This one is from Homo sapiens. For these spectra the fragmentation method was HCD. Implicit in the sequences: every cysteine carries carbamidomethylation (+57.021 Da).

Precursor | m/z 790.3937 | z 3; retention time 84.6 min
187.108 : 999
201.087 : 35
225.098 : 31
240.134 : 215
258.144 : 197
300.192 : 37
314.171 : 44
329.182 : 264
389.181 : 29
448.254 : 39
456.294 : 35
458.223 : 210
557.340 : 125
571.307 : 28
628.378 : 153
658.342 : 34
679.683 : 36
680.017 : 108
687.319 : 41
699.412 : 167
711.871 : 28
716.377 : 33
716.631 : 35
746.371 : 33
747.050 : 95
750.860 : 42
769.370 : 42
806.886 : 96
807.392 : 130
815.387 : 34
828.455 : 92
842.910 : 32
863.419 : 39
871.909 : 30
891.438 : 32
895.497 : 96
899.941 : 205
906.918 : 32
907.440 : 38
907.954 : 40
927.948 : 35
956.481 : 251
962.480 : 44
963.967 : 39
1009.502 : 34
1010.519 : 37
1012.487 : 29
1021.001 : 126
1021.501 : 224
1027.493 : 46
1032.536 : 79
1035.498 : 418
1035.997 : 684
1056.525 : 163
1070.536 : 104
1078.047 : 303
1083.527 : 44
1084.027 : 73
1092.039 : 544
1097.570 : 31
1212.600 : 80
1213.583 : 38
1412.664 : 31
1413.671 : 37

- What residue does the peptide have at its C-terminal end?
  Alanine [A].

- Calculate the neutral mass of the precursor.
  2368.159 Da; that is (m/z − 1.00728) times 3.

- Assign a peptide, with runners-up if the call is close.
  [Carbamyl]-TLAEINANRADAEEEAATRIPA
Estimated confidence: 99%
Competing matches: n/a

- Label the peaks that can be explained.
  [(187.108, "y2"), (300.192, "y3"), (456.294, "y4"), (557.340, "y5"), (628.378, "y6"), (699.412, "y7"), (828.455, "y8"), (807.392, "y15^2"), (842.910, "y16^2"), (899.941, "y17^2"), (956.481, "y18^2"), (1021.001, "y19^2"), (1056.525, "y20^2"), (258.144, "b2"), (329.182, "b3"), (458.223, "b4"), (571.307, "b5"), (1097.570, "b10"), (1212.600, "b11"), (1412.664, "b13"), (906.918, "b17^2"), (1035.498, "b19^2"), (1092.039, "b20^2"), (891.438, "y17-NH3^2"), (1012.487, "y19-NH3^2"), (240.134, "b2-H2O"), (1009.502, "b9-NH3"), (1083.527, "b20-NH3^2"), (201.087, "internal AE"), (314.171, "internal LAE"), (1021.501, "y19^2 M+1"), (1035.997, "b19^2 M+1"), (1084.027, "b20-NH3^2 M+1"), (1413.671, "b13 M+1")]

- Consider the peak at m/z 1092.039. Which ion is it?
  Peak m/z 1092.039 -> b20^2: the first 20 residues (TLAEINANRADAEEEAATRI), charge 2+.

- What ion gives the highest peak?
  The ion y2 accounts for m/z 187.108: the last 2 residues (PA), charge 1+.

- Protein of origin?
  Cytoplasmic dynein 1 intermediate chain 2 (DYNC1I2, Q13409), residues 617 to 638.

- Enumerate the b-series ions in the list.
  b2, b3, b4, b5, b10, b11, b13, b17, b19 and b20.